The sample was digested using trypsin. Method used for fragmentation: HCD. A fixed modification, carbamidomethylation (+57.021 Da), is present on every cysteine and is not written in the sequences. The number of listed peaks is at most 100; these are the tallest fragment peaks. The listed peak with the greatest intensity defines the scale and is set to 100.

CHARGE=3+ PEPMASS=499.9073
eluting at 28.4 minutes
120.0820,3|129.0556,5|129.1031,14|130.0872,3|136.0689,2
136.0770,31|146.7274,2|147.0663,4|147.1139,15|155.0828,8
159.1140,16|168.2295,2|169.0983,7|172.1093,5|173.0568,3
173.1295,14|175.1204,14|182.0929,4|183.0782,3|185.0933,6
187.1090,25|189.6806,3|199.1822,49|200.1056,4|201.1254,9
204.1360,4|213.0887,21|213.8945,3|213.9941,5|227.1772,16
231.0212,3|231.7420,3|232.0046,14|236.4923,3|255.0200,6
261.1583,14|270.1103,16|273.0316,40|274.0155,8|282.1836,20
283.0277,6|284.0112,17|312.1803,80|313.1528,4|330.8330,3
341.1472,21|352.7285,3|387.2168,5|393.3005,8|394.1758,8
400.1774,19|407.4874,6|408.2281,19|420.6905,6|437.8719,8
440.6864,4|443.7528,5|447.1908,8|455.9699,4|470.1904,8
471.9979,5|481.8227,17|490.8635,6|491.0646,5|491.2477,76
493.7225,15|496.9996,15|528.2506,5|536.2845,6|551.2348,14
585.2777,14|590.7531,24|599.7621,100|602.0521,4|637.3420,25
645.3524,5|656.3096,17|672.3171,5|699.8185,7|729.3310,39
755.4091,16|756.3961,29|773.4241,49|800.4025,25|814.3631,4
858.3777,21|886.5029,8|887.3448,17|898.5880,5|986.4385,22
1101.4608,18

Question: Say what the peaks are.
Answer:
175.1204  y1 +R
312.1803  y2 +H
528.2506  y4 +TD
585.2777  y5 +G
672.3171  y6 +S
729.3310  y7 +G
858.3777  y8 +E
986.4385  y10 +GA
493.7225  y10^2
1101.4608  y11 +D
551.2348  y11^2
599.7621  y12^2 +P
400.1774  y12^3
656.3096  y13^2 +L
437.8719  y13^3
699.8185  y14^2 +S
187.1090  b2 +VS
420.6905  y8-H2O^2
590.7531  y12-H2O^2
169.0983  b2-H2O
282.1836  b3-H2O
159.1140  a2
270.1103  int PDG
341.1472  int PDGA
470.1904  int PDGAE

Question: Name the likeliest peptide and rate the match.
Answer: VSLPDGAEGSGTDHR - 99%